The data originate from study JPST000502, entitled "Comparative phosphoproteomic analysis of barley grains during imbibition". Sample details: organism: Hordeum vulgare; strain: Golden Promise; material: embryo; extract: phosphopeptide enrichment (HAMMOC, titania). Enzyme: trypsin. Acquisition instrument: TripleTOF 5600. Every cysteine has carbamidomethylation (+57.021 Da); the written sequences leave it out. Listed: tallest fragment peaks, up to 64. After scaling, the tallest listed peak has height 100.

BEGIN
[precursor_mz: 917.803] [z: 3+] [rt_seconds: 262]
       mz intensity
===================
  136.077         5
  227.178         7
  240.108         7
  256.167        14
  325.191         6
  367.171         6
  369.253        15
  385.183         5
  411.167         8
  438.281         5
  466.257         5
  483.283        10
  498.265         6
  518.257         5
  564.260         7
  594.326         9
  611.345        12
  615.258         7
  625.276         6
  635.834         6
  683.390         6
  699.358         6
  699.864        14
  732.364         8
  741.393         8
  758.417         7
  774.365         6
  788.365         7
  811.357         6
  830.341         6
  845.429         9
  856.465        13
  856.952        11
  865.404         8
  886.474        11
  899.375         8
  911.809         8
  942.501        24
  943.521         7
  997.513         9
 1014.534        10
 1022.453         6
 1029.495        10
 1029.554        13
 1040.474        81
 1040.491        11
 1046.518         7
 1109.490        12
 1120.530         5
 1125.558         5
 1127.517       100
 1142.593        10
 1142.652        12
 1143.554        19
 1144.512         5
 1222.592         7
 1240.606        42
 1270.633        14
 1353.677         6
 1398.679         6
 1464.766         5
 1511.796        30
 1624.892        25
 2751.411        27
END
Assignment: AAILNQFQQQQQLLSPINTGFS(+79.97)PK - 0.99
Monoisotopic mass: 2750.3793 Da
Share of listed intensity explained: 67%
Backbone bonds with an ion: 16 of 23
Order taken from the database: A1-I3, P16-I17, N18-T19, G20-F21, S22-K24
Annotation: 411.167 -> y3, 615.258 -> y5, 830.341 -> y7, 1040.474 -> y9, 1127.517 -> y10, 564.260 -> y10²⁺, 1240.606 -> y11, 1353.677 -> y12, 256.167 -> b3, 369.253 -> b4, 483.283 -> b5, 611.345 -> b6, 758.417 -> b7, 886.474 -> b8, 1014.534 -> b9, 1142.593 -> b10, 1270.633 -> b11, 1511.796 -> b13, 1624.892 -> b14, 732.364 -> y7-H3PO4, 942.501 -> y9-H3PO4, 1022.453 -> y9-H2O, 1029.554 -> y10-H3PO4, 1109.490 -> y10-H2O, 1222.592 -> y11-H2O, 466.257 -> b5-NH3, 594.326 -> b6-NH3, 741.393 -> b7-NH3, 997.513 -> b9-NH3, 1125.558 -> b10-NH3, 911.809 -> prec-H2O³⁺, 385.183 -> int(QQQ), 498.265 -> int(QQQL)